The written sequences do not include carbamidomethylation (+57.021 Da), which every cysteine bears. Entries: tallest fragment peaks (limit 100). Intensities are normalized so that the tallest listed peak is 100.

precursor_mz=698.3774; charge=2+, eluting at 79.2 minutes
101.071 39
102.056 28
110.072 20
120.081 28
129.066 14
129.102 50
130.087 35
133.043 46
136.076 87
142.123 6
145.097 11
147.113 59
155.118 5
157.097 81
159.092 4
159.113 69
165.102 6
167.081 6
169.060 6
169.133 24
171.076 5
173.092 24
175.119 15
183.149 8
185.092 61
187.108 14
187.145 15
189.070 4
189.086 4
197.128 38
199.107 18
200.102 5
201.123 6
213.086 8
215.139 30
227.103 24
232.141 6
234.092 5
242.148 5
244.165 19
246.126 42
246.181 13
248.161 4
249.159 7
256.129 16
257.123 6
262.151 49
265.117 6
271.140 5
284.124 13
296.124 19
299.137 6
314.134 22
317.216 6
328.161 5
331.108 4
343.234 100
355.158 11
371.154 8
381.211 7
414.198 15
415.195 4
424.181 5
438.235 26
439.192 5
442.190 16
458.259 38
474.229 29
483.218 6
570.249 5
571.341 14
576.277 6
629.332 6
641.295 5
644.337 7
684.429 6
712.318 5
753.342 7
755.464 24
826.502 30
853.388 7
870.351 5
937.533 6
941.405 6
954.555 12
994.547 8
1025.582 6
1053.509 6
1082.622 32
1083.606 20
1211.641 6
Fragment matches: 147.113 -> y1 +K, 246.181 -> y2 +V, 343.234 -> y3 +P, 458.259 -> y4 +D, 571.341 -> y5 +I, 684.429 -> y6 +L, 755.464 -> y7 +A, 826.502 -> y8 +A, 954.555 -> y9 +Q, 1025.582 -> y10 +A, 1082.622 -> y11 +G, 1211.641 -> y12 +E, 185.092 -> b2 +SP, 314.134 -> b3 +E, 371.154 -> b4 +G, 442.190 -> b5 +A, 570.249 -> b6 +Q, 641.295 -> b7 +A, 712.318 -> b8 +A, 1053.509 -> b11 +LID, 129.102 -> y1-H2O, 130.087 -> y1-NH3, 937.533 -> y9-NH3, 167.081 -> b2-H2O, 296.124 -> b3-H2O, 424.181 -> b5-H2O, 157.097 -> a2, 414.198 -> a5, 257.123 -> GAQ internal, 271.140 -> AQA internal, 284.124 -> PEG internal, 328.161 -> GAQA internal, 355.158 -> PEGA internal, 483.218 -> PEGAQ internal, 101.071 -> immonium Q, 102.056 -> immonium E
First choice: SPEGAQAALIDPVK
How sure: confident
Other candidates: -
PTMs: none
Elemental formula: C61H102N16O21
Theoretical neutral mass: 1394.7405 Da
Mass error: -0.2 ppm
Backbone bonds with an ion: 12 of 13
Taxon: Glycine max
Observed mass: 1394.740 Da
Stretches of unproven order: S1-P2

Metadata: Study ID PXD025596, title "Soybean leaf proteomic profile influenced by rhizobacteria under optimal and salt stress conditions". Taxon: Glycine max. Recorded for this sample: material: leaf; setting: growth chamber, vermiculite; time: 28 days after planting. Peptides were produced with trypsin as the protease. Instrument of acquisition: Q Exactive HF.